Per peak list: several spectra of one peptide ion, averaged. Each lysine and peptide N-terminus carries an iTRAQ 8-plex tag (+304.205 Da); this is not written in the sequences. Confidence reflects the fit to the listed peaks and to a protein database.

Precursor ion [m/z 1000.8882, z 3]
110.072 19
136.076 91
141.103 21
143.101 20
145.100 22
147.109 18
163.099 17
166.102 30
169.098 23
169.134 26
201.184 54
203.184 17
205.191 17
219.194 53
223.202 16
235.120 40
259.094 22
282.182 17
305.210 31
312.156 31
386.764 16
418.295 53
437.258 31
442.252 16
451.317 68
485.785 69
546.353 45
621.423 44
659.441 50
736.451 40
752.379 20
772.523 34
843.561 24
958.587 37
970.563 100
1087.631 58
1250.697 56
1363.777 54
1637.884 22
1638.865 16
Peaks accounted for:
- 451.32: y1
- 621.42: y3
- 736.45: y4
- 437.26: y5^2+
- 970.56: y6
- 485.79: y6^2+
- 1637.88: y13
- 418.30: b1
- 546.35: b2
- 659.44: b3
- 772.52: b4
- 843.56: b5
- 958.59: b6
- 1087.63: b7
- 1250.70: b8
- 1363.78: b9
- 235.12: internal-PH
- 312.16: internal-PVD
- 110.07: immonium H
- 136.08: immonium Y
- 305.21: whole tag
- 1638.87: y13 isotope
Top candidate: LQILADEYLPVDEGGIPHDGLK (prob. 99%)
Mods: only the fixed ones; Elemental formula: C122[13C]14H218N32[15N]2O41; Calculated mass: 2999.6429 Da; Matched intensity: 70%; Species: Escherichia coli

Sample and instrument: Biological source: Escherichia coli. Fragmentation = HCD.